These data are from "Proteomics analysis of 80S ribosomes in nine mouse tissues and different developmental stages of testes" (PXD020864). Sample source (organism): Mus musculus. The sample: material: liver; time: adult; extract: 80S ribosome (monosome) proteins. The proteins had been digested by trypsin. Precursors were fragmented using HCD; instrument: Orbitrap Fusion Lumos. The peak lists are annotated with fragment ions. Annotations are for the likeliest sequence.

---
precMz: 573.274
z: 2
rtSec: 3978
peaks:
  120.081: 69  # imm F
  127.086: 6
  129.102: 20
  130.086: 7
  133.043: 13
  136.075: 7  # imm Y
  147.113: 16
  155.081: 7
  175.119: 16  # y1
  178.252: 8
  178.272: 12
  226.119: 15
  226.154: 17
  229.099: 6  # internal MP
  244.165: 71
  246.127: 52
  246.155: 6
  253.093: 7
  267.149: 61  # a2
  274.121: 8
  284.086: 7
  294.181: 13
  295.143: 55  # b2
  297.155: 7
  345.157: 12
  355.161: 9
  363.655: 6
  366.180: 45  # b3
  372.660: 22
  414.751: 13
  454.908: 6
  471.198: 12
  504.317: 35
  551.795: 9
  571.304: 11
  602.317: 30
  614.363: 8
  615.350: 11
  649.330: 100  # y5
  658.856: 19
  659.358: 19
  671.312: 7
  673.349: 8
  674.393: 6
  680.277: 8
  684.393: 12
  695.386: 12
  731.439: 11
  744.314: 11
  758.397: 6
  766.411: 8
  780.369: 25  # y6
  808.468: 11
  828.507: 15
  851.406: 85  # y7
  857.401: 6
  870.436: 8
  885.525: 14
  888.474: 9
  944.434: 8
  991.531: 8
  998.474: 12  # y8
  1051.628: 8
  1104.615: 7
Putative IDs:
#1 FFAMPYVDR, high
Mods: none | Elemental formula: C55H76N12O13S | Monoisotopic mass: 1144.5376 Da | Bond coverage: 5 of 8 | Species: Mus musculus | Stretches of unproven order: P5-D8
Probable second peptide in the scan: IAKEEIFGPVQPLFK/3 at m/z 572.66, with 147.113 y1; 294.181 y2; 504.317 y4; 571.304 b5; 684.393 b6; 731.439 y6